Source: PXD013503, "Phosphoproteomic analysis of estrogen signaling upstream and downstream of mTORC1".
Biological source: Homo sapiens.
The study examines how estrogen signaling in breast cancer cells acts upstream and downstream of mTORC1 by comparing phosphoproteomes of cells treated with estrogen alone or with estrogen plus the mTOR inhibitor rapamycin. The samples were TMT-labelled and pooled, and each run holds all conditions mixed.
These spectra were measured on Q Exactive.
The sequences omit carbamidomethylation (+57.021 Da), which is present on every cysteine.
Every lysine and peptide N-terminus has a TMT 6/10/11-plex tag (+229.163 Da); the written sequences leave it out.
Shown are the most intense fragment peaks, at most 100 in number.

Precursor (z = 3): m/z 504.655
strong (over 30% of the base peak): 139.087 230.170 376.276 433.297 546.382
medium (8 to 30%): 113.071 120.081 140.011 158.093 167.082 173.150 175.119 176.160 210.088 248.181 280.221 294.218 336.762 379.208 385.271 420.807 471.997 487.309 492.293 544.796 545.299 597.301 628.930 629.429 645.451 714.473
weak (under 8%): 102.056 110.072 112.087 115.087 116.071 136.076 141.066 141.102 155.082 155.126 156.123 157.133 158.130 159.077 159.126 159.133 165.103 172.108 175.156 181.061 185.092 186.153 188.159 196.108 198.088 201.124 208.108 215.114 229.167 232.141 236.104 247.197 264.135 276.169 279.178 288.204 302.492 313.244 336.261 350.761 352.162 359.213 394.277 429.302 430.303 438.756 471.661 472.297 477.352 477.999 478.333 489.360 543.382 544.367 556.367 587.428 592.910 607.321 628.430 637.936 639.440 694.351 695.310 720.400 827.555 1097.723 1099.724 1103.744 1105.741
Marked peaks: 376.276 y1, 433.297 y2, 546.382 y3, 645.451 y4, 587.428 b1, 294.218 b1²⁺, 350.761 b2²⁺, 628.430 y4-NH3, 714.473 y5-H3PO4, 827.555 y6-H3PO4, 385.271 b3-H3PO4²⁺, 471.997 parent-H3PO4³⁺, 230.170 whole tag
Match: KLS[Phospho]VLGK (80%) / KIS[Phospho]VLGK (20%)
Measured neutral mass: 1510.943 Da